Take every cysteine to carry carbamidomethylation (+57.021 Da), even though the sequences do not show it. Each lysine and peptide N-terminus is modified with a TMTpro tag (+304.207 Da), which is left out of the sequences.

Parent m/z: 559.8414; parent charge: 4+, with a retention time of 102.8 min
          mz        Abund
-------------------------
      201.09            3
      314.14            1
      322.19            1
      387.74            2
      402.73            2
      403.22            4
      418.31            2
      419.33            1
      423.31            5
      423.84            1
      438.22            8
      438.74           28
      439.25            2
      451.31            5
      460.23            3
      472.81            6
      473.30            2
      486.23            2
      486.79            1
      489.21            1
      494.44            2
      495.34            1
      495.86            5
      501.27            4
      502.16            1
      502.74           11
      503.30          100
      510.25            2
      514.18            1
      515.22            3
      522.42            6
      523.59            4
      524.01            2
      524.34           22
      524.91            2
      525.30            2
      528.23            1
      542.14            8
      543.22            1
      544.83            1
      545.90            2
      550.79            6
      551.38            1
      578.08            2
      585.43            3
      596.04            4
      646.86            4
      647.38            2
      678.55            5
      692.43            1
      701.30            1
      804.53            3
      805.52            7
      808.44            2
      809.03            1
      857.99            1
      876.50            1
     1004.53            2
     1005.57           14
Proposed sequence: ISAVVAVGSVADELVAK - highly likely
Elemental formula: C88[13C]14H176N20[15N]4O30
Precursor error: +1.3 ppm
Explained intensity: 9%
Bonds covered: 5 of 16
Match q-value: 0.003
Precursor neutral mass: 2235.336 Da
Peptide ends: one end was not made by the enzyme
Fragment matches: 418.31 = b1 | 451.31 = y1 | 501.27 = b8^2+ | 522.42 = y2 | 585.43 = b10-18^2+ | 646.86 = y10^2+ | 678.55 = b12-18^2+

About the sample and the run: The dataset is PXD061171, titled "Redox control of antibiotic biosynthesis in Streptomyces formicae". The sample was prepared from Streptomyces formicae. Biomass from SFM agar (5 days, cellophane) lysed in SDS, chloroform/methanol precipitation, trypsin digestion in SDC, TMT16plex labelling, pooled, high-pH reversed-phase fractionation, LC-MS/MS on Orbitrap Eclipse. Sample details: material: whole-cell biomass; medium: SFM agar; time: 5 days growth. Digestion: trypsin. MS instrument: Orbitrap Eclipse | fragmentation: CID. Fragments were measured at unit resolution, so match them within 0.5 m/z.